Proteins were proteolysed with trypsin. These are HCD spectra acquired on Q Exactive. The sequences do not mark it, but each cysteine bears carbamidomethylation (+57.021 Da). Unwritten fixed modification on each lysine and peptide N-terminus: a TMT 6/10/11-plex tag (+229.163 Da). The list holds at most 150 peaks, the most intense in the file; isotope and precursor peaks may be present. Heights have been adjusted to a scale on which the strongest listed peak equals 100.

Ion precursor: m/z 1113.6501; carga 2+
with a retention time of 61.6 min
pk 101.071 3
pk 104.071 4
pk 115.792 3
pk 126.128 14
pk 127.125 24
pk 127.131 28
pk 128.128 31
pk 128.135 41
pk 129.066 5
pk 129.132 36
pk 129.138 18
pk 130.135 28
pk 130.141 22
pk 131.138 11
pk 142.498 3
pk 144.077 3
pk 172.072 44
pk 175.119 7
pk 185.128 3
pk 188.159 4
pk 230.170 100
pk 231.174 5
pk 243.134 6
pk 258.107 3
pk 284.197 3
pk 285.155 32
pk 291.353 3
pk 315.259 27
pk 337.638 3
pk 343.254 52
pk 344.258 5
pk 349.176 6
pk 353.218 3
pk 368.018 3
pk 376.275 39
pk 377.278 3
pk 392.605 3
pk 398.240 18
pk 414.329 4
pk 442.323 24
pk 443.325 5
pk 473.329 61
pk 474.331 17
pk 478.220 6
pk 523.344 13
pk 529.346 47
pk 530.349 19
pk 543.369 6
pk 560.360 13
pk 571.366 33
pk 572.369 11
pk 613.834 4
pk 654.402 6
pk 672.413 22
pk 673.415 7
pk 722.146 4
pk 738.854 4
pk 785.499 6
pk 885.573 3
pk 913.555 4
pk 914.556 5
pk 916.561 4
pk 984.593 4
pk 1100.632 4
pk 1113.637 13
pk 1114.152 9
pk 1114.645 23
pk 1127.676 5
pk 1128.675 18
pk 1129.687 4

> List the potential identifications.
{"LVETLQADSGLLLDALVAR": "almost certain, 99%"}

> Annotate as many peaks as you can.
{"175.119": "y1", "529.346": "y5", "1127.676": "y11", "343.254": "b1", "442.323": "b2", "571.366": "b3", "672.413": "b4", "785.499": "b5", "913.555": "b6", "984.593": "b7", "654.402": "b4-H2O", "315.259": "a1", "414.329": "a2", "543.369": "a3", "284.197": "int GLL", "101.071": "Q immonium", "230.170": "cleaved tag", "126.128": "reporter ion", "127.125": "reporter ion", "127.131": "reporter ion", "128.128": "reporter ion", "128.135": "reporter ion", "129.132": "reporter ion", "129.138": "reporter ion", "130.135": "reporter ion", "130.141": "reporter ion", "131.138": "reporter ion", "231.174": "cleaved tag isotope", "344.258": "b1 isotope", "443.325": "b2 isotope", "530.349": "y5 isotope", "572.369": "b3 isotope", "673.415": "b4 isotope"}